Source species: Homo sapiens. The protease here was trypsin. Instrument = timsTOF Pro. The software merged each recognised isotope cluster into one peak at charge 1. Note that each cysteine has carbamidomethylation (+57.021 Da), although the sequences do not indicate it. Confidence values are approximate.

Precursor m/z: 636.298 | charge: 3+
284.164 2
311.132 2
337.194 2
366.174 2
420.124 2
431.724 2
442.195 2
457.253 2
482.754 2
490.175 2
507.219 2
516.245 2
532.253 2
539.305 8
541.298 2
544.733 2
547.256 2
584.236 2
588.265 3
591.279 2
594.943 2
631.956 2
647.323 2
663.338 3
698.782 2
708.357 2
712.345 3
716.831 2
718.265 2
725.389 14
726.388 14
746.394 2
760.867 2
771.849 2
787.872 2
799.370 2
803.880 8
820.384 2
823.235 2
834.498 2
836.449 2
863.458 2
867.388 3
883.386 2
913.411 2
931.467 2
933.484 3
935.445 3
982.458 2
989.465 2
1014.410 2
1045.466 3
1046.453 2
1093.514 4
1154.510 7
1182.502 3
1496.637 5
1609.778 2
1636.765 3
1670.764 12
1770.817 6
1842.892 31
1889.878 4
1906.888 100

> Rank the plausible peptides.
HVEM[+15.9949]TSLCAHWQVHR
ID confidence: 99%

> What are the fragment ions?
366.174	b3
431.724	y6++
539.305	y4
547.256	y8++
647.323	y10++
708.357	y5-NH3
725.389	y5
933.484	y7
1093.514	y8
1154.510	a10
1182.502	b10
1496.637	b12
1670.764	y13
1906.888	precursor

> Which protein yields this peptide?
Collagen alpha-1(XIV) chain (COL14A1, Q05707), residues 929 to 943.

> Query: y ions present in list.
y4, y5, y6, y7, y8, y10 and y13.

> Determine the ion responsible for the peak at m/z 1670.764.
Ion: y13. m/z: 1670.764. Corresponds to the last 13 residues (EMTSLCAHWQVHR), charge 1+.

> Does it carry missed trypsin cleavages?
Missed cleavages: none.